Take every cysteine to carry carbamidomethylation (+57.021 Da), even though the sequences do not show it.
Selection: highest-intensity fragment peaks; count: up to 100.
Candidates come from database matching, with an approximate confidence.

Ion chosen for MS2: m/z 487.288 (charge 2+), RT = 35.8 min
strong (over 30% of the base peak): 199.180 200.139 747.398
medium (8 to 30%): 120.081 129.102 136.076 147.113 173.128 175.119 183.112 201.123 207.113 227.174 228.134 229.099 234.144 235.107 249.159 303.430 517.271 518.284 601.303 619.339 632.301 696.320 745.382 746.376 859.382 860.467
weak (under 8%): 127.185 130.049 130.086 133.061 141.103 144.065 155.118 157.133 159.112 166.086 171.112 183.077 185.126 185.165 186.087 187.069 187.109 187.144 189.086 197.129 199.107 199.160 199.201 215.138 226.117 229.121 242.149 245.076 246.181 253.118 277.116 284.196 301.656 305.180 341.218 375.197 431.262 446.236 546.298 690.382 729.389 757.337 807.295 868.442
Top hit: LLGATSGQVK (99%)
Intensity explained: 39%
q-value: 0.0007
Species: Stylophora pistillata
Precursor neutral mass: 972.561 Da
Stretches of unproven order: G7-Q8
Assigned peaks:
129.102 y1-H2O
130.086 y1-NH3
147.113 y1
199.180 a2
227.174 b2
242.149 LGA internal
246.181 y2
284.196 b3
301.656 y6-NH3(2+)
431.262 y4
518.284 y5
619.339 y6
690.382 y7
729.389 y8-H2O
747.398 y8
860.467 y9

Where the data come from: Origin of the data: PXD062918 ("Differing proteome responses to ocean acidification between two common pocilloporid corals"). Source organism: Stylophora pistillata. Experimental condition: material: whole body tissue; treatment: seawater pCO2 ~480 ppm (control); time: 62 days; medium: seawater at 28 C; method: Q Exactive HF, label-free. Digestion of the proteins employed trypsin. MS2 fragmentation method: HCD.